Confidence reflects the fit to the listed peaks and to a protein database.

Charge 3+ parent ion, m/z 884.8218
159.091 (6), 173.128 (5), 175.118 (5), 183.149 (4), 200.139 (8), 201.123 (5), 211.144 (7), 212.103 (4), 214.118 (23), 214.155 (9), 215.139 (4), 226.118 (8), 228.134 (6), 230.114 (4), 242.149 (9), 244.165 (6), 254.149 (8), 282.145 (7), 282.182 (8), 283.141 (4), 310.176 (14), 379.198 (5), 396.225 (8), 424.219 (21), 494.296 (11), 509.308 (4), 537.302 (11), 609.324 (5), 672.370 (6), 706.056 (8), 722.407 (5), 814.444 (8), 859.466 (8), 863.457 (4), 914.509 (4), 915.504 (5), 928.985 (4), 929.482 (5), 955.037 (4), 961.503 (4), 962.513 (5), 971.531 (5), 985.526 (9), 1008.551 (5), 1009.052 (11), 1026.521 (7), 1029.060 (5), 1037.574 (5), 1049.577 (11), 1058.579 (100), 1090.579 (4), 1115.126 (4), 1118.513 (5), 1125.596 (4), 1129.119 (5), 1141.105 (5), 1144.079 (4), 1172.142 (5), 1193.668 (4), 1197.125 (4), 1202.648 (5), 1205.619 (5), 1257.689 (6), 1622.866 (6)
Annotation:
173.128 SL-CO internal
183.149 IP-CO internal
200.139 NI-CO internal
201.123 SL internal
211.144 IP internal
214.118 VN internal
228.134 NI internal
282.182 a_3
310.176 b_3
396.225 a_4
424.219 b_4
494.296 y_4
509.308 a_5
537.302 b_5
609.324 y_5
722.407 y_6
859.466 y_7
1058.579 y_18++
1115.126 y_19++
1172.142 y_20++
1197.125 b_21++
1202.648 y_10
Leading candidate: (-17.03)-QVVNIPSFVVRLDSQKHIDFSLK
How sure: 90%
Theoretical neutral mass: 2651.4435 Da
Precursor error: +0.0 ppm

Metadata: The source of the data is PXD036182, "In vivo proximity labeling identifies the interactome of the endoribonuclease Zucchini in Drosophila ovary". The sample analysed here came from Drosophila melanogaster. Proteolysis: trypsin. Run on Orbitrap Eclipse, fragmented with HCD.